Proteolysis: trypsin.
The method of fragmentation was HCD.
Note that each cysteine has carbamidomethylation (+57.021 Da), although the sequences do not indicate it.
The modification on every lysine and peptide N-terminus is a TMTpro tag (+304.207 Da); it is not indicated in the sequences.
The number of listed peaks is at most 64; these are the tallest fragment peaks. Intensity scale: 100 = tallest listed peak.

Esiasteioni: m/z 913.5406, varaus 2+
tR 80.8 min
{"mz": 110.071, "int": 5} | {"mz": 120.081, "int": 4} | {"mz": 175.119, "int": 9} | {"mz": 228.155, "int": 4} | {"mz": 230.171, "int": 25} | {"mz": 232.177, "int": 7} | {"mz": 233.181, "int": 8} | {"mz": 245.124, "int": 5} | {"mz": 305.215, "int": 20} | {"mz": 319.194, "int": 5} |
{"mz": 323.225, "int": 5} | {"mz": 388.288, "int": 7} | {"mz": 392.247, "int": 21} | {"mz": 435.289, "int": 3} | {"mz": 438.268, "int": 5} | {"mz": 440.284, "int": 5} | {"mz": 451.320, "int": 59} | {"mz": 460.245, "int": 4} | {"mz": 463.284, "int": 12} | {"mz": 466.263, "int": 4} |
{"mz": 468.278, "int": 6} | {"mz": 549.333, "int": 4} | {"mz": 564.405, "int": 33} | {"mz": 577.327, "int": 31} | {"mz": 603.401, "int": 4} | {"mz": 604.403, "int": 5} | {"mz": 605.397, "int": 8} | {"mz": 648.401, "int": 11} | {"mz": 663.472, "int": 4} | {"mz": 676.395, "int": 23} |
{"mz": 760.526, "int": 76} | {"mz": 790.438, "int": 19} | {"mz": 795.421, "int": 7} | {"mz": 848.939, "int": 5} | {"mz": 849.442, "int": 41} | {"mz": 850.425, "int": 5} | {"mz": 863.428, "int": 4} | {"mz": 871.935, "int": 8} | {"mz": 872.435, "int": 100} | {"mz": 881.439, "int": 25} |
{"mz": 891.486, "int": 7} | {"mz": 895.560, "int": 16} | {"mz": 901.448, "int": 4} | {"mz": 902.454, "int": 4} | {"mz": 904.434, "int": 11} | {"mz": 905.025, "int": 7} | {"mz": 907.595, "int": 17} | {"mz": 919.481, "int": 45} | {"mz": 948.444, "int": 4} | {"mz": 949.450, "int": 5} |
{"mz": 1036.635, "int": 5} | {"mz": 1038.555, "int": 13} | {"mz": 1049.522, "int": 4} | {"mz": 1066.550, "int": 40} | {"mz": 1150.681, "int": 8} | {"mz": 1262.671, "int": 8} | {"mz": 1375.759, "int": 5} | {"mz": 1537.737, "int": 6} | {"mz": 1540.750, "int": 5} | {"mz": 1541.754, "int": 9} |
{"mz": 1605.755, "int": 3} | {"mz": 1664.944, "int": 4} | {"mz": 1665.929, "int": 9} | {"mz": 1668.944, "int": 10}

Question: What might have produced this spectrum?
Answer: SANVNEFPVLK (prob. 0.99)

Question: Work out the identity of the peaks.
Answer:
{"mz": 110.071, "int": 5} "?" | {"mz": 120.081, "int": 4} "Imm-F" | {"mz": 175.119, "int": 9} "?" | {"mz": 228.155, "int": 4} "?" | {"mz": 230.171, "int": 25} "?" | {"mz": 232.177, "int": 7} "?" | {"mz": 233.181, "int": 8} "?" | {"mz": 245.124, "int": 5} "?" | {"mz": 305.215, "int": 20} "tag ion" | {"mz": 319.194, "int": 5} "?" |
{"mz": 323.225, "int": 5} "?" | {"mz": 388.288, "int": 7} "?" | {"mz": 392.247, "int": 21} "b1" | {"mz": 435.289, "int": 3} "a2" | {"mz": 438.268, "int": 5} "?" | {"mz": 440.284, "int": 5} "?" | {"mz": 451.320, "int": 59} "y1" | {"mz": 460.245, "int": 4} "?" | {"mz": 463.284, "int": 12} "b2" | {"mz": 466.263, "int": 4} "?" |
{"mz": 468.278, "int": 6} "?" | {"mz": 549.333, "int": 4} "a3" | {"mz": 564.405, "int": 33} "y2" | {"mz": 577.327, "int": 31} "b3" | {"mz": 603.401, "int": 4} "?" | {"mz": 604.403, "int": 5} "?" | {"mz": 605.397, "int": 8} "?" | {"mz": 648.401, "int": 11} "a4" | {"mz": 663.472, "int": 4} "y3" | {"mz": 676.395, "int": 23} "b4" |
{"mz": 760.526, "int": 76} "y4" | {"mz": 790.438, "int": 19} "b5" | {"mz": 795.421, "int": 7} "?" | {"mz": 848.939, "int": 5} "?" | {"mz": 849.442, "int": 41} "?" | {"mz": 850.425, "int": 5} "?" | {"mz": 863.428, "int": 4} "?" | {"mz": 871.935, "int": 8} "?" | {"mz": 872.435, "int": 100} "?" | {"mz": 881.439, "int": 25} "?" |
{"mz": 891.486, "int": 7} "a6" | {"mz": 895.560, "int": 16} "?" | {"mz": 901.448, "int": 4} "?" | {"mz": 902.454, "int": 4} "b6-NH3" | {"mz": 904.434, "int": 11} "?" | {"mz": 905.025, "int": 7} "precursor-NH3++" | {"mz": 907.595, "int": 17} "y5" | {"mz": 919.481, "int": 45} "b6" | {"mz": 948.444, "int": 4} "?" | {"mz": 949.450, "int": 5} "?" |
{"mz": 1036.635, "int": 5} "y6" | {"mz": 1038.555, "int": 13} "a7" | {"mz": 1049.522, "int": 4} "b7-NH3" | {"mz": 1066.550, "int": 40} "b7" | {"mz": 1150.681, "int": 8} "y7" | {"mz": 1262.671, "int": 8} "b9" | {"mz": 1375.759, "int": 5} "b10" | {"mz": 1537.737, "int": 6} "?" | {"mz": 1540.750, "int": 5} "?" | {"mz": 1541.754, "int": 9} "?" |
{"mz": 1605.755, "int": 3} "?" | {"mz": 1664.944, "int": 4} "?" | {"mz": 1665.929, "int": 9} "?" | {"mz": 1668.944, "int": 10} "?"